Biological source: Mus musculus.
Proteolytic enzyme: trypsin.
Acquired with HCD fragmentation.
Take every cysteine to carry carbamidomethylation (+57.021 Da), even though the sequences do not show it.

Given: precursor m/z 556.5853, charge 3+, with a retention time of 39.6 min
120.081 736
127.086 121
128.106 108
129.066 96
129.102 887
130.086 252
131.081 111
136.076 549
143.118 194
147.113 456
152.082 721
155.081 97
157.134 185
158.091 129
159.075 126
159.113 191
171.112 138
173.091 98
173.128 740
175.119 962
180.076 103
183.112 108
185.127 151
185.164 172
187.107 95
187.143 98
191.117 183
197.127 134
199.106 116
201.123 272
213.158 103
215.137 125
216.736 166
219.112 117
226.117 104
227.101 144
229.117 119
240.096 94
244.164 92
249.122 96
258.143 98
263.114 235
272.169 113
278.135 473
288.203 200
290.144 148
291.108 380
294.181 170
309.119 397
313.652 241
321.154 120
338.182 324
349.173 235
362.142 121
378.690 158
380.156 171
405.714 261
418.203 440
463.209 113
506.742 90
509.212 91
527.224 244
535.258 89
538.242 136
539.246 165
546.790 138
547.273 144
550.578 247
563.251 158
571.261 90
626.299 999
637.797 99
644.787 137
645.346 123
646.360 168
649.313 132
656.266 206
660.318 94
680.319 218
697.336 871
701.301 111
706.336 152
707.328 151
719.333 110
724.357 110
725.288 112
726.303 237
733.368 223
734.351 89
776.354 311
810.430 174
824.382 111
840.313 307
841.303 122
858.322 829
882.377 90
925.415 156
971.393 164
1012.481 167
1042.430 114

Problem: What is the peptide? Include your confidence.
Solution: [Acetyl]-HEAFESDLAAHQDR (very likely, 85%)

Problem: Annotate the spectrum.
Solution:
120.08: F immonium
152.08: a1
157.13: int. LA-CO
158.09: y1-NH3
175.12: y1
180.08: b1
185.13: int. LA
191.12: int. AF-CO
201.12: int. DL-CO
219.11: int. AF
229.12: int. DL
278.14: y4²⁺
290.14: y2
291.11: b2-H2O
309.12: b2
313.65: y5²⁺
349.17: y6²⁺
362.14: b3-H2O
380.16: b3
405.71: y7²⁺
418.20: y3
506.74: y9²⁺
509.21: b4-H2O
527.22: b4
538.24: y4-NH3
550.58: precursor-H2O³⁺
571.26: y10²⁺
626.30: y5
656.27: b5
680.32: y12²⁺
697.34: y6
725.29: b6-H2O
810.43: y7
840.31: b7-H2O
858.32: b7
1012.48: y9
1042.43: b9

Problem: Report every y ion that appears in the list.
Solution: y1, y2, y3, y4, y5, y6, y7, y9, y10 and y12.

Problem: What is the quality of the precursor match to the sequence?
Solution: Since the calculated m/z is 556.5851, the error works out to +0.3 ppm.

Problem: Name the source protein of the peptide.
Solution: Alpha-actinin-1 (Actn1, Q7TPR4), residues 437 to 450 (shared; other genes: 3).